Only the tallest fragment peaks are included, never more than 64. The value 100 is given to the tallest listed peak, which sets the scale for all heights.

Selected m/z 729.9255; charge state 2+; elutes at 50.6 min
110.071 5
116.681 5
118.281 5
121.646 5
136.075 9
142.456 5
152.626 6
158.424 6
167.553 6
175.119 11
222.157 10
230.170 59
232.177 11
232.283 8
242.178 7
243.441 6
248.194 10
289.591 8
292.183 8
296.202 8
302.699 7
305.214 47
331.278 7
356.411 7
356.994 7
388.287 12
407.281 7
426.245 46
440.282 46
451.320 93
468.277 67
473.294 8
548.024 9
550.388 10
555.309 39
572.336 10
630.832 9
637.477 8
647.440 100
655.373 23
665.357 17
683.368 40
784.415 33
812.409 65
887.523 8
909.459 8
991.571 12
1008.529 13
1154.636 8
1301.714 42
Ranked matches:
1. (tmtpro)-YSQEPVK(tmtpro), high
Modified residues: a TMTpro tag on the N-terminus and a TMTpro tag on K7
Formula: C54[13C]14H109N11[15N]4O19
Cleavages seen: 6 of 6
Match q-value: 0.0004
Protein: U3 small nucleolar RNA-associated protein 15 homolog (Utp15, Q8C7V3)
Position in protein: 68-74
Protein's organism: Mus musculus
Order taken from the database: none
Annotated peaks:
451.320  y1+
550.388  y2+
647.440  y3+
991.571  y6+
468.277  b1+
555.309  b2+
683.368  b3+
812.409  b4+
909.459  b5+
1008.529  b6+
887.523  y5-NH3+
665.357  b3-H2O+
440.282  a1+
655.373  a3+
784.415  a4+
136.075  Y immonium
305.214  whole tag

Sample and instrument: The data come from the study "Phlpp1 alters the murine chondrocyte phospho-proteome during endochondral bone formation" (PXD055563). Source organism: Mus musculus. Conditions of this sample: material: chondrocytes; extract: total protein (unenriched); fraction: 04. Protein digestion was performed with trypsin. Data were collected on Orbitrap Fusion Lumos.